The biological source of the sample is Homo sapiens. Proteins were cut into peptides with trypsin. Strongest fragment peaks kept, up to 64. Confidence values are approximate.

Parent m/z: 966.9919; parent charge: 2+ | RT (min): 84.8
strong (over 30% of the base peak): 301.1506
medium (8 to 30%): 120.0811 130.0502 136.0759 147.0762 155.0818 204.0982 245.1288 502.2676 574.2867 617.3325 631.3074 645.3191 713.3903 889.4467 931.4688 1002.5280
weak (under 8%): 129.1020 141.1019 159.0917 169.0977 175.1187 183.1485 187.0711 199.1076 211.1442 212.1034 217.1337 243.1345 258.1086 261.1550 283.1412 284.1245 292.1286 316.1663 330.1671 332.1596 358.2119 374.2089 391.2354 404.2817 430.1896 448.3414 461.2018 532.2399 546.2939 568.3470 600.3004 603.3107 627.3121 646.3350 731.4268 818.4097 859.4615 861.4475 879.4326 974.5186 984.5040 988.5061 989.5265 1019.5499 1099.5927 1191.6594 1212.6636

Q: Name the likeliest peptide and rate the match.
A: APFSELPFLPLYQEPGQ, very high

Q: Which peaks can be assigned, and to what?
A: 120.0811 is imm. F, 130.0502 is y1-NH3, 136.0759 is imm. Y, 141.1019 is a2, 147.0762 is y1, 155.0818 is internal PG, 169.0977 is b2, 183.1485 is internal LP-CO, 187.0711 is y2-NH3, 204.0982 is y2, 211.1442 is internal LP, 217.1337 is internal PF-CO, 243.1345 is internal EL, 245.1288 is internal PF, 258.1086 is internal QE, 283.1412 is y3-H2O, 284.1245 is y3-NH3, 292.1286 is internal YQ, 301.1506 is y3, 316.1663 is b3, 330.1671 is internal SEL, 332.1596 is internal PFS, 358.2119 is internal LPF, 374.2089 is internal PLY, 430.1896 is y4, 461.2018 is internal PFSE, 502.2676 is internal PLYQ, 532.2399 is b5, 568.3470 is internal PFLPL, 574.2867 is internal PFSEL, 617.3325 is a6, 627.3121 is b6-H2O, 631.3074 is internal PLYQE, 645.3191 is b6, 861.4475 is a8, 889.4467 is b8, 1002.5280 is b9, 1099.5927 is b10, 1212.6636 is b11

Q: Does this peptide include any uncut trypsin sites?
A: No site was missed.

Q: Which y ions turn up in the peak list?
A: y1, y2, y3 and y4.